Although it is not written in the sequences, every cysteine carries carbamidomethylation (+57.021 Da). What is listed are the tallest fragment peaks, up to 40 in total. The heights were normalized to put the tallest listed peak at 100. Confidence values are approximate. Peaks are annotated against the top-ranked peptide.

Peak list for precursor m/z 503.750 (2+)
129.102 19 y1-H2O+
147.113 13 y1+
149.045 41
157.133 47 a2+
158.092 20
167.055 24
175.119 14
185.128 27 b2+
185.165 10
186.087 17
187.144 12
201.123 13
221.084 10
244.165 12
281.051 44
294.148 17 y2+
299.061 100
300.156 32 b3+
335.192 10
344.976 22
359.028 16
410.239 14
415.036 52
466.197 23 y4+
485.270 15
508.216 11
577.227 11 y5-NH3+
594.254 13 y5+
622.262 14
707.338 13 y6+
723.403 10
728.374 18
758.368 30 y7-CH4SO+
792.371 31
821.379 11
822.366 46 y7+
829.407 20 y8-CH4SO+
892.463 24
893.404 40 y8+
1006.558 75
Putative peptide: LADLQGDM(ox)K (99%)
Modifications: oxidation on M8
Share of listed intensity explained: 35%
Precursor neutral mass: 1005.485 Da
Order not fixed by the main ion series: G6-D7

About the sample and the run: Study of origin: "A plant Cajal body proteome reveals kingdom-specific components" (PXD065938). The sample was prepared from Nicotiana benthamiana. Recorded for this sample: material: leaf nuclear fractions and isolated Cajal bodies; extract: fluorescence-activated sorted nuclei and particles, crosslink reversed; method: label-free, Orbitrap Exploris 480, top20 HCD; pooled peak list. The digest was prepared with trypsin. Multiply charged fragments may be listed at their singly charged m/z, since the data were charge-deconvoluted.